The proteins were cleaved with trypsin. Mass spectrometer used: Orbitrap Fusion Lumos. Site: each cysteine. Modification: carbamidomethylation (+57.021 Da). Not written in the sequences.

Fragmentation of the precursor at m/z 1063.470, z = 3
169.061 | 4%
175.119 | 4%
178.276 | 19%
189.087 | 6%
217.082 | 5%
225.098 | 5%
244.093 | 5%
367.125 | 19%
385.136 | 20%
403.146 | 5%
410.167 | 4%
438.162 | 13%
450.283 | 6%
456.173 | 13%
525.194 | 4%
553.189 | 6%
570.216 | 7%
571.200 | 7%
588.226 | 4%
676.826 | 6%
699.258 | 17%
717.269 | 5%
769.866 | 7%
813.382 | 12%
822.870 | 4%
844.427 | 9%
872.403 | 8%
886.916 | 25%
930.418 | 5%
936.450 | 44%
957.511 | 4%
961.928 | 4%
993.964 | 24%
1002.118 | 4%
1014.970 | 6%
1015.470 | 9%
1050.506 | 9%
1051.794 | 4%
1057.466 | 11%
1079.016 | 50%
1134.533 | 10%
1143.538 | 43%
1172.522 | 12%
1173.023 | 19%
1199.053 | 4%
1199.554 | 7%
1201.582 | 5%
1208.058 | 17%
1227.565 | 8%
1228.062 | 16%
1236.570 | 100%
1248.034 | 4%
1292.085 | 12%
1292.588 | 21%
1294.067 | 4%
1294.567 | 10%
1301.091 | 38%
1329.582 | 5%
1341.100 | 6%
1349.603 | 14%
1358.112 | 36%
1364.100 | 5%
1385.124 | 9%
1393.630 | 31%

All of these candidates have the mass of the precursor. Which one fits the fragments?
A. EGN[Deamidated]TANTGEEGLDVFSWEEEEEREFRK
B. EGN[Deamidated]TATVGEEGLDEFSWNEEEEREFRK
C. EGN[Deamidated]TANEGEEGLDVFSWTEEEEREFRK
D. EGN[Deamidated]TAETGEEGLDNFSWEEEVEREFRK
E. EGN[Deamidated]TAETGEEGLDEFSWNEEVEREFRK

Answer: C

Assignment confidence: probable
Labelled peaks: b2-H2O = 169.061, N[Deamidated]T-CO internal = 189.087, N[Deamidated]T internal = 217.082, NE internal = 244.093, b4-H2O = 385.136, b4 = 403.146, y3 = 450.283, b5-H2O = 456.173, b6-H2O = 570.216, b6-NH3 = 571.200, b6 = 588.226, y10++ = 676.826, b7-H2O = 699.258, b7 = 717.269, y11++ = 769.866, y12++ = 813.382, y13++ = 886.916, y14++ = 936.450, y15++ = 993.964, y16++ = 1050.506, parent-H2O+++ = 1057.466, y17++ = 1079.016, y18-H2O++ = 1134.533, y18++ = 1143.538, y19-H2O++ = 1199.053, y19-NH3++ = 1199.554, y19++ = 1208.058, y20-H2O++ = 1227.565, y20-NH3++ = 1228.062, y20++ = 1236.570, y21-H2O++ = 1292.085, y21-NH3++ = 1292.588, y21++ = 1301.091, y22-NH3++ = 1349.603, y22++ = 1358.112, y23-NH3++ = 1385.124, y23++ = 1393.630